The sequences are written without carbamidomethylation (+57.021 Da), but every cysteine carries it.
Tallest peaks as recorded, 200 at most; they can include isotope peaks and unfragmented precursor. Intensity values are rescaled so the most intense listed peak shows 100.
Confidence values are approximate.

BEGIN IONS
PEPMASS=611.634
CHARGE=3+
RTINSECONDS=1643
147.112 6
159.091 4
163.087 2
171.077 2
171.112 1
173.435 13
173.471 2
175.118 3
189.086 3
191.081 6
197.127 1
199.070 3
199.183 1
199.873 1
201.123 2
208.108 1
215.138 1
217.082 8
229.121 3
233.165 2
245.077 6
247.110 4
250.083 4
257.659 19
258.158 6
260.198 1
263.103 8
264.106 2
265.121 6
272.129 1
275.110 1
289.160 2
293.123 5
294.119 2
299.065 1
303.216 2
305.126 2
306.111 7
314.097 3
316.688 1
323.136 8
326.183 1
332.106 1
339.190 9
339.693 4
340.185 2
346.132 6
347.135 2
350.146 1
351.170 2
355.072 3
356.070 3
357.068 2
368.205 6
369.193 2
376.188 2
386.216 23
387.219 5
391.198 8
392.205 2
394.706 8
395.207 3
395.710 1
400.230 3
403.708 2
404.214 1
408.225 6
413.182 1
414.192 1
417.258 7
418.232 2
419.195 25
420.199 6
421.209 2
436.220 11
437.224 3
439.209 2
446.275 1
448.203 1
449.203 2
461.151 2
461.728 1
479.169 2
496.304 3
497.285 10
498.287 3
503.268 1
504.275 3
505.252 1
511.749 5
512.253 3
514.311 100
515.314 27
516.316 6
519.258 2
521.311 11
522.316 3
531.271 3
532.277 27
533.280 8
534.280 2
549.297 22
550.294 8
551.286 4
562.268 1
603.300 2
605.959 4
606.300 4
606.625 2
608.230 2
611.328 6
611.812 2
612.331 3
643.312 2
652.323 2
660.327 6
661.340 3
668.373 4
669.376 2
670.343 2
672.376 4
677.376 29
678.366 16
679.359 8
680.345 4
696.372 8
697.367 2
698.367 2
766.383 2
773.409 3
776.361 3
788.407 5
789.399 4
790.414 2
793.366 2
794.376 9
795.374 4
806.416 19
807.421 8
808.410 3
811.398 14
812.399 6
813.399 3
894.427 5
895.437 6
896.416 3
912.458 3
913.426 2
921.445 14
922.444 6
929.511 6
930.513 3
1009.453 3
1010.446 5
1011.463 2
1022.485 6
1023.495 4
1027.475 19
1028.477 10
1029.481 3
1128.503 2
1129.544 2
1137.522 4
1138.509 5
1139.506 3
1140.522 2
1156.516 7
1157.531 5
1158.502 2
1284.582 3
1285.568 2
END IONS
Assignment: KGDIIFDTDEYPNRK and a sodium ion in place of a proton (+21.982 Da), position not fixed by the fragments
Confidence: 90%
Taxon: Fusobacterium nucleatum
Precursor neutral mass: 1831.880 Da
Peaks accounted for: {"147.11": "y1", "189.09": "int. DT-CO", "199.07": "int. DT-H2O", "217.08": "int. DT", "245.08": "int. DE", "257.66": "y4(2+)", "258.16": "y4(2+) M+1", "263.10": "int. FD", "264.11": "int. FD M+1", "303.22": "y2", "305.13": "b3-H2O", "306.11": "b3-NH3", "323.14": "b3", "339.19": "y5(2+)", "339.69": "y5(2+) M+1", "368.21": "int. PNR", "376.19": "int. IFD", "394.71": "y6-H2O(2+)", "395.21": "y6-H2O(2+) M+1", "395.71": "y6-H2O(2+) M+2", "400.23": "y3-NH3", "403.71": "y6(2+)", "404.21": "y6(2+) M+1", "408.23": "a4", "417.26": "y3", "419.20": "b4-NH3", "420.20": "b4-NH3 M+1", "421.21": "int. GD(+21.98)II", "436.22": "b4", "437.22": "b4 M+1", "461.15": "int. DTDE", "496.30": "y4-H2O", "497.29": "y4-NH3", "498.29": "y4-NH3 M+1", "511.75": "y8(2+)", "512.25": "y8(2+) M+1", "514.31": "y4", "515.31": "y4 M+1", "516.32": "y4 M+2", "521.31": "a5", "522.32": "a5 M+1", "531.27": "int. YPNR", "532.28": "b5-NH3", "533.28": "b5-NH3 M+1", "534.28": "b5-NH3 M+2", "549.30": "b5", "605.96": "parent-NH3(3+)", "668.37": "a6", "669.38": "a6 M+1", "677.38": "y5", "678.37": "b6-H2O", "696.37": "b6", "788.41": "y6-H2O", "789.40": "y6-NH3", "794.38": "b7-NH3", "795.37": "b7-NH3 M+1", "806.42": "y6", "807.42": "y6 M+1", "811.40": "b7", "812.40": "b7 M+1", "813.40": "b7 M+2", "894.43": "b8-H2O", "895.44": "b8-H2O M+1", "921.45": "y7", "922.44": "y7 M+1", "1009.45": "b9-H2O", "1010.45": "b9-NH3", "1022.49": "y8", "1023.50": "y8 M+1", "1027.48": "b9", "1028.48": "b9 M+1", "1029.48": "b9 M+2", "1137.52": "y9", "1138.51": "b10-H2O", "1139.51": "b10-H2O M+1", "1156.52": "b10", "1284.58": "y10"}

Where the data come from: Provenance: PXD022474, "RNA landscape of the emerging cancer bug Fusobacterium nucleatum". Derived from Fusobacterium nucleatum subsp. nucleatum ATCC 23726. The sample: strain: ATCC 23726. Protease: trypsin. Fragmentation: HCD; instrument: Orbitrap Fusion.